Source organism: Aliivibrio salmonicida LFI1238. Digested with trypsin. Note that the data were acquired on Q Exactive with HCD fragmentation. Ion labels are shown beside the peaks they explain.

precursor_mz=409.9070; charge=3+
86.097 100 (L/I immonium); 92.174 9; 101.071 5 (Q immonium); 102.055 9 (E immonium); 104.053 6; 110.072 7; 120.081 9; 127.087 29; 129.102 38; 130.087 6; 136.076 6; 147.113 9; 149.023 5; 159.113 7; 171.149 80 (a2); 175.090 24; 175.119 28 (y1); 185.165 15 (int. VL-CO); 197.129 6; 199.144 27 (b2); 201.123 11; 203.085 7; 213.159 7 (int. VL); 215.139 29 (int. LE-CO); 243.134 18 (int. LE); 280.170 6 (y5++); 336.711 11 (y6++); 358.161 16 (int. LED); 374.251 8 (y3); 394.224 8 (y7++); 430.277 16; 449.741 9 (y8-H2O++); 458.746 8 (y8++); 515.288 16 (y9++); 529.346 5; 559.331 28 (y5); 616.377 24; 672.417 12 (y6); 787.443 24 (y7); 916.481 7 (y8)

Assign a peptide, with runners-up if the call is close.
VVLEDLGQAKR
Probability correct: 99%

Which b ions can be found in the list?
b2.